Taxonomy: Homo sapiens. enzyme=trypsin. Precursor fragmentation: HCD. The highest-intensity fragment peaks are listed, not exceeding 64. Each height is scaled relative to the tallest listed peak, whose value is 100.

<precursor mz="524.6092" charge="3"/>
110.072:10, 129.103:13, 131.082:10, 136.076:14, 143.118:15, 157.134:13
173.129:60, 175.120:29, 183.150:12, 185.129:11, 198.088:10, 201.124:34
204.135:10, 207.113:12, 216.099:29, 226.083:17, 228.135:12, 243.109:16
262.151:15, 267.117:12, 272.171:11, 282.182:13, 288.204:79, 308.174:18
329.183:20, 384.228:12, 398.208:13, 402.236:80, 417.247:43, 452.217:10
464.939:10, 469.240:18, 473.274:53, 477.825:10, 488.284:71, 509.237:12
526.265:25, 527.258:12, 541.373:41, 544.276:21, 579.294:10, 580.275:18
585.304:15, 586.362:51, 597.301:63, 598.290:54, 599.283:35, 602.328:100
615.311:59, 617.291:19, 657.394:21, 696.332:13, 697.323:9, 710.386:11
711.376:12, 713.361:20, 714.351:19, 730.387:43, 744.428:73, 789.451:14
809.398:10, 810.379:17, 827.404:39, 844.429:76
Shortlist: {"QSLSQALNQNAELR": 0.99}
Modifications: none | Calculated mass: 1570.8063 Da | Mass error: -0.4 ppm | Explained intensity: 57% | Source protein: Oxysterol-binding protein-related protein 6 (OSBPL6, Q9BZF3) | Protein positions: 425-438 | Organism: Homo sapiens | Precursor neutral mass: 1570.806 Da | Order taken from the database: Q1-S2, S4-Q5
Ions assigned: [(157.134, "internal AL-CO"), (173.129, "internal SL-CO"), (175.120, "y1"), (185.129, "internal AL"), (198.088, "b2-H2O"), (201.124, "internal SL"), (216.099, "b2"), (228.135, "internal LN"), (243.109, "internal NQ"), (288.204, "y2"), (329.183, "b3"), (398.208, "b4-H2O"), (417.247, "y3"), (488.284, "y4"), (526.265, "b5-H2O"), (544.276, "b5"), (585.304, "y5-NH3"), (597.301, "b6-H2O"), (598.290, "b6-NH3"), (602.328, "y5"), (615.311, "b6"), (710.386, "b7-H2O"), (711.376, "b7-NH3"), (713.361, "y6-NH3"), (730.387, "y6"), (827.404, "y7-NH3"), (844.429, "y7")]